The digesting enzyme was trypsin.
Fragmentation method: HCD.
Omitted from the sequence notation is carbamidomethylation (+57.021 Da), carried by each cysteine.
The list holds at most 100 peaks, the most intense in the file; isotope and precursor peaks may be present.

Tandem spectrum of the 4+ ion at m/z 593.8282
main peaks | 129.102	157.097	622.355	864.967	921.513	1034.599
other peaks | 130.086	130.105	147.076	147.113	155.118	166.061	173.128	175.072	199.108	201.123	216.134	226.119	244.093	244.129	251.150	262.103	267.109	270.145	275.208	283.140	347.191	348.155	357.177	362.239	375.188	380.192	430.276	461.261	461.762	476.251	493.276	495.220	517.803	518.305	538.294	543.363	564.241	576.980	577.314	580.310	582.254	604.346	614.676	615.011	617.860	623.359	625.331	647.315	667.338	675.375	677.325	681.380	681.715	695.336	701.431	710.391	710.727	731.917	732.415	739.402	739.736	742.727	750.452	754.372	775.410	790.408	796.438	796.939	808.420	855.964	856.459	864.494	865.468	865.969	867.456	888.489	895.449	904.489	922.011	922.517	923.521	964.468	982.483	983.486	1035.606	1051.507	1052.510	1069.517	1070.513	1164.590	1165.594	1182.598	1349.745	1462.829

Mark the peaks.
y1 at 147.113; y2 at 275.208; y3 at 362.239; y5 at 622.355; y6 at 750.452; y7 at 864.494; y8 at 921.513; y8++ at 461.261; y9 at 1034.599; y9++ at 517.803; y11++ at 617.860; y12 at 1349.745; y12++ at 675.375; y13 at 1462.829; y13++ at 731.917; y14++ at 796.438; y15++ at 864.967; y15+++ at 576.980; y16+++ at 614.676; y18+++ at 681.380; y19+++ at 710.391; y20+++ at 739.402; b1 at 157.097; b2 at 244.129; b20+++ at 742.727; y1-NH3 at 130.086; y5-H2O at 604.346; y8-NH3 at 904.489; y15-H2O++ at 855.964; y15-NH3++ at 856.459; b2-H2O at 226.119; b16-NH3++ at 867.456; a1 at 129.102; a2 at 216.134; internal SS-CO at 147.076; internal SI-CO at 173.128; internal SS at 175.072; internal SI at 201.123; internal SSS-H2O at 244.093; internal IH at 251.150; internal SSS at 262.103; internal HE at 267.109; internal PYS at 348.155; internal SSSI at 375.188; internal IHE at 380.192; internal KPYS at 476.251; internal IIHE at 493.276; internal HEID at 495.220; a1 13C at 130.105; y8++ 13C at 461.762; y9++ 13C at 518.305; y15+++ 13C at 577.314; y16+++ 13C at 615.011; y5 13C at 623.359; y18+++ 13C at 681.715; y19+++ 13C at 710.727; y13++ 13C at 732.415; y20+++ 13C at 739.736; y14++ 13C at 796.939; y15++ 13C at 865.468; y15++ 13C2 at 865.969; y8 13C at 922.517; y8 13C2 at 923.521; y9 13C at 1035.606

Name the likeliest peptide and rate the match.
[+43.0058]-LSSSIIHEIDSILGNKPYSKK
Probability correct: 0.99
Alternatives: none

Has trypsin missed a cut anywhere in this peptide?
1 skipped, after K20.

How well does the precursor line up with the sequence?
theoretical_mz=593.8260; error=+3.8 ppm.

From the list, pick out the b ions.
b1, b2 and b20.

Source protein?
Voltage-gated potassium channel subunit beta-2 (KCNAB2, Q13303), residues 343 to 363.